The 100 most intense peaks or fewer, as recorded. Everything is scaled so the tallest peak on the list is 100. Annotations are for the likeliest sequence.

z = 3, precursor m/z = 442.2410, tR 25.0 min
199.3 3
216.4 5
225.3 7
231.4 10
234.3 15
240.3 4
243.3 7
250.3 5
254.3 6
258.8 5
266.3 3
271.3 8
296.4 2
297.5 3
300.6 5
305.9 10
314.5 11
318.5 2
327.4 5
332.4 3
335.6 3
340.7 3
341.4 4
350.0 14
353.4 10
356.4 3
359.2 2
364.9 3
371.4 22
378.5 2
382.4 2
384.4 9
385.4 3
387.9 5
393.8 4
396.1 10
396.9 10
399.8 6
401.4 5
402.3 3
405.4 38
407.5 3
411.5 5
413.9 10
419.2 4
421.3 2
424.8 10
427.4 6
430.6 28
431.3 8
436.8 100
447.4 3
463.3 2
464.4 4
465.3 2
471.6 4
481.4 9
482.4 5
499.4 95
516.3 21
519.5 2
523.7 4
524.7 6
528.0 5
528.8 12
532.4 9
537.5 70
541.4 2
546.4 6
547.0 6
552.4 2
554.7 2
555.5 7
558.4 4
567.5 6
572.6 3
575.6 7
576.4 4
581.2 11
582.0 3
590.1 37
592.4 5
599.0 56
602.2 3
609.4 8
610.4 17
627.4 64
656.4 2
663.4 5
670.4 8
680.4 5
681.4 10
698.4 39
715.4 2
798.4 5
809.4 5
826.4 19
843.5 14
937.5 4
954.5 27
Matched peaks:
m/z 234.3: y2
m/z 371.4: y3
m/z 384.4: b3
m/z 954.5: b8
m/z 546.4: b9++
m/z 590.1: b10++
m/z 537.5: b9-H2O++
m/z 350.0: y6++ or b6++
m/z 413.9: y7++ or b7++
m/z 481.4: b4-H2O or y4-H2O
m/z 499.4: y4 or b4
m/z 610.4: y5-NH3 or b5-NH3
m/z 627.4: y5 or b5
m/z 681.4: y6-NH3 or b6-NH3
m/z 698.4: y6 or b6
m/z 826.4: b7 or y7
Candidates:
1. NRIDQAQKHSK - 99%
Modified residues: none
Chemical formula: C54H93N21O18
Theoretical neutral mass: 1323.7007 Da
Bond coverage: 4 of 10
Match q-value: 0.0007
From protein: Troponin T, fast skeletal muscle (TNNT3, A0ABM5FL80)
Residues: 216-226
Species: Pogona vitticeps
Precursor neutral mass: 1323.701 Da
Order taken from the database: N1-I3, D4-K8

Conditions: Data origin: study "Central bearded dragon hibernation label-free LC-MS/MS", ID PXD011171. The sample derives from Pogona vitticeps. Cleaved with trypsin. Spectrometer: Orbitrap Fusion Lumos. Fragment m/z values are accurate only to about 0.5.